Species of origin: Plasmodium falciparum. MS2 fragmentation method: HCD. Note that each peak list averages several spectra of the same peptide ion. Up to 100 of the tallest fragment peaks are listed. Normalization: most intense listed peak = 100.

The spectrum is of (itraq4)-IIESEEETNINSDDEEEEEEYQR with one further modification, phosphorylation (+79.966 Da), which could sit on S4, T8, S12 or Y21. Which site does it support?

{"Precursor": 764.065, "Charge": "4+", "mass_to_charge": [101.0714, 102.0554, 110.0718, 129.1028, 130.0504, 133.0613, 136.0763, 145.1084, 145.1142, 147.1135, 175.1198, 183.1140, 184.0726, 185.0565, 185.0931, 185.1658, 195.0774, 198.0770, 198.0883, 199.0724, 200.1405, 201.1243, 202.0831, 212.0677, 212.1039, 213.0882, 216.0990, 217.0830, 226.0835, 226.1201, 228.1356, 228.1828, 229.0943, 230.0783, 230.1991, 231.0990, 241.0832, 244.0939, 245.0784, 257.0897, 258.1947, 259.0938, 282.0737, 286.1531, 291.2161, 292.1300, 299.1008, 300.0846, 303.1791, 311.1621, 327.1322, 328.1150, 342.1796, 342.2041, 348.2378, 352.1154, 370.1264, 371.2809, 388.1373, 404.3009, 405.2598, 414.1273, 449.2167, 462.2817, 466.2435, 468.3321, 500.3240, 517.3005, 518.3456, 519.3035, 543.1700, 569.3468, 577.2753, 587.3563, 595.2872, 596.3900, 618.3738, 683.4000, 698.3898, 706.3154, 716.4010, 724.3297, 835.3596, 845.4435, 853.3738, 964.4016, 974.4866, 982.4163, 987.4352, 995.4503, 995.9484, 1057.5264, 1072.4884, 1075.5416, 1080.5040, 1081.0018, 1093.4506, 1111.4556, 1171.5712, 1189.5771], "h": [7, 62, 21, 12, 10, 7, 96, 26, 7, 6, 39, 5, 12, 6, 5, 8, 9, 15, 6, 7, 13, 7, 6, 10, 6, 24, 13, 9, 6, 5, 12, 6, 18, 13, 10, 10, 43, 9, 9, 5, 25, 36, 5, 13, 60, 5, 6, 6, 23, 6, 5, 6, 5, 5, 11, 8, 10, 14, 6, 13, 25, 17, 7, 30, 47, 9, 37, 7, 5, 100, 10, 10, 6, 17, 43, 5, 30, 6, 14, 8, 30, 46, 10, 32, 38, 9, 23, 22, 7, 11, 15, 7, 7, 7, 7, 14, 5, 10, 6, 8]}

The site is S12: (itraq4)-IIESEEETNINS(ph)DDEEEEEEYQR. b8 at 1075.5416 and b9 at 1189.5771 will fit S12 but will not fit T8. It is S12, and not S4, that fits b5 at 716.4010, b6 at 845.4435 and b7 at 974.4866. y3 at 466.2435, y4 at 595.2872 and y5 at 724.3297 will fit S12 but will not fit Y21.

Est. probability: 0.95
Labelled peaks: 101.0714: imm(Q), 102.0554: imm(E), 136.0763: imm(Y), 145.1084: whole tag, 175.1198: y1, 198.0883: internal TN-H2O, 199.0724: internal ES-H2O, 200.1405: internal NI-CO, 213.0882: internal ET-H2O, 216.0990: internal TN, 217.0830: internal ES, 228.1356: internal NI, 230.1991: a1, 231.0990: internal ET, 241.0832: internal EE-H2O, 245.0784: internal DE, 258.1947: b1, 259.0938: internal EE, 286.1531: y2-NH3, 292.1300: internal YQ, 303.1791: y2, 342.1796: internal NIN, 370.1264: internal EEE-H2O, 371.2809: b2, 388.1373: internal EEE, 449.2167: y3-NH3, 466.2435: y3, 500.3240: b3, 569.3468: b4-H2O, 577.2753: y4-H2O, 587.3563: b4, 595.2872: y4, 698.3898: b5-H2O, 706.3154: y5-H2O, 716.4010: b5, 724.3297: y5, 835.3596: y6-H2O, 845.4435: b6, 853.3738: y6, 964.4016: y7-H2O, 974.4866: b7, 982.4163: y7, 1057.5264: b8-H2O, 1075.5416: b8, 1093.4506: y8-H2O, 1111.4556: y8, 1171.5712: b9-H2O, 1189.5771: b9